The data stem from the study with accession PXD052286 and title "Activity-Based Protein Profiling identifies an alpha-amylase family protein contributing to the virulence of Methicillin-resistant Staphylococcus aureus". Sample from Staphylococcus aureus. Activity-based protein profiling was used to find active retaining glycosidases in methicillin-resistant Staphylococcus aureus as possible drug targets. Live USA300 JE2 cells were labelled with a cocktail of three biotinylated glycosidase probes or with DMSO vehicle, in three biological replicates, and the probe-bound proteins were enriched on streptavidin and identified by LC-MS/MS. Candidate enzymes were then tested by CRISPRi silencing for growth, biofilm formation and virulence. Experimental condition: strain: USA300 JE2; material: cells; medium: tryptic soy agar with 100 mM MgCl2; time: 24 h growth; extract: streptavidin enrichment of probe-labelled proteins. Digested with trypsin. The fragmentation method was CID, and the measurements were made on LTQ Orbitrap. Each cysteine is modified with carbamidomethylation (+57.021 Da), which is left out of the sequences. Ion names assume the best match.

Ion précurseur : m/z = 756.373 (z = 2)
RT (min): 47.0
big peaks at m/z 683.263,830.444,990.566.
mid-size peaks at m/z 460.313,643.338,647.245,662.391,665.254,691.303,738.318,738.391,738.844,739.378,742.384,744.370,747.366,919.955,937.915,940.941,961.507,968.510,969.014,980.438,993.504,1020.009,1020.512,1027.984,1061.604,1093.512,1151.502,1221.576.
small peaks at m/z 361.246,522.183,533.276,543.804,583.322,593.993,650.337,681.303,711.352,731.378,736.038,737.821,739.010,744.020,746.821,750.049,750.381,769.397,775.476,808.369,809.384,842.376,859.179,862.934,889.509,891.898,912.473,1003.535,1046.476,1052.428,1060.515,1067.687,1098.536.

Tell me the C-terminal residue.
Lysine, K.

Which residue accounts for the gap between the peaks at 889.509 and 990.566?
A residue mass of 101.048, that of threonine (T), matches the observed gap of 101.057.

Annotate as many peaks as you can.
361.246: y3 +LTK; 460.313: y4 +V; 662.391: y6 +AM; 775.476: y7 +I; 889.509: y8 +N; 990.566: y9 +T; 1061.604: y10 +A; 522.183: b5; 1052.428: b10; 1151.502: b11 +V; 747.366: precursor-H2O 2+

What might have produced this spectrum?
N[Deamidated]GDYATNIAMVLTK
Assignment confidence: 0.95

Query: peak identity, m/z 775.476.
Identity of m/z 775.476: y7 - the last 7 residues (IAMVLTK), charge 1+.